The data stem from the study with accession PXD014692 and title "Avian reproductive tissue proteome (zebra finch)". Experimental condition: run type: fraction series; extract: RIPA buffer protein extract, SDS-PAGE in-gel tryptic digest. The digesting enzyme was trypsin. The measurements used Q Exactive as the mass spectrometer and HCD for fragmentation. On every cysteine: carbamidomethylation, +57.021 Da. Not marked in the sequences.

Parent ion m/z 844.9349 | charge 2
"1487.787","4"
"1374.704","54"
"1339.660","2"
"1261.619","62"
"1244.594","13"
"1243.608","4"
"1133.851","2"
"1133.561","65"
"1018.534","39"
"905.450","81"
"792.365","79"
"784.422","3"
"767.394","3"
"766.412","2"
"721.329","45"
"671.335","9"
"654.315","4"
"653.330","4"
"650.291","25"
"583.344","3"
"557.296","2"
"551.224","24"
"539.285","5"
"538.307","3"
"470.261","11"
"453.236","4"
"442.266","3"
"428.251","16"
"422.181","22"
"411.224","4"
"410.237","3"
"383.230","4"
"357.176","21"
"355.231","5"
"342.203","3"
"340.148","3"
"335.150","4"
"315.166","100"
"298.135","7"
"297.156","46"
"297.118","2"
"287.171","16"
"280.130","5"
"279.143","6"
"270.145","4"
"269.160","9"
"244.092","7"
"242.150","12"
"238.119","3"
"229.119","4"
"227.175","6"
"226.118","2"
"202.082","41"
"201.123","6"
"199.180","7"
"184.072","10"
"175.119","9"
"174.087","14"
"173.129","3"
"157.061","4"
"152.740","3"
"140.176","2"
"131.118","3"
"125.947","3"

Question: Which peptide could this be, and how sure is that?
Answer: NSILQDILAAVESCR, probability 0.99

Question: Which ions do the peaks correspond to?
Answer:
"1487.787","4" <y13+>
"1374.704","54" <y12+>
"1339.660","2" <unassigned>
"1261.619","62" <y11+>
"1244.594","13" <y11-NH3+>
"1243.608","4" <y11-H2O+>
"1133.851","2" <unassigned>
"1133.561","65" <y10+>
"1018.534","39" <y9+>
"905.450","81" <y8+>
"792.365","79" <y7+>
"784.422","3" <b7+>
"767.394","3" <b7-NH3+>
"766.412","2" <b7-H2O+>
"721.329","45" <y6+>
"671.335","9" <b6+>
"654.315","4" <b6-NH3+>
"653.330","4" <b6-H2O+>
"650.291","25" <y5+>
"583.344","3" <unassigned>
"557.296","2" <unassigned>
"551.224","24" <y4+>
"539.285","5" <b5-NH3+>
"538.307","3" <unassigned>
"470.261","11" <internal ILQD>
"453.236","4" <unassigned>
"442.266","3" <internal SILQ>
"428.251","16" <b4+>
"422.181","22" <y3+>
"411.224","4" <b4-NH3+>
"410.237","3" <b4-H2O+>
"383.230","4" <unassigned>
"357.176","21" <internal LQD>
"355.231","5" <internal ILQ>
"342.203","3" <internal DIL>
"340.148","3" <unassigned>
"335.150","4" <y2+>
"315.166","100" <b3+>
"298.135","7" <unassigned>
"297.156","46" <b3-H2O+>
"297.118","2" <unassigned>
"287.171","16" <a3+>
"280.130","5" <unassigned>
"279.143","6" <unassigned>
"270.145","4" <unassigned>
"269.160","9" <unassigned>
"244.092","7" <internal QD>
"242.150","12" <internal LQ>
"238.119","3" <unassigned>
"229.119","4" <internal DI>
"227.175","6" <internal IL>
"226.118","2" <unassigned>
"202.082","41" <b2+>
"201.123","6" <internal SI>
"199.180","7" <internal IL-CO>
"184.072","10" <b2-H2O+>
"175.119","9" <y1+>
"174.087","14" <a2+>
"173.129","3" <internal SI-CO>
"157.061","4" <unassigned>
"152.740","3" <unassigned>
"140.176","2" <unassigned>
"131.118","3" <unassigned>
"125.947","3" <unassigned>

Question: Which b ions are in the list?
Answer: b2, b3, b4, b6 and b7.

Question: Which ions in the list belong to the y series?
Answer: y1, y2, y3, y4, y5, y6, y7, y8, y9, y10, y11, y12 and y13.

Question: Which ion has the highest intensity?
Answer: That's b3+ at m/z 315.166, in other words the first 3 residues (NSI), charge 1+.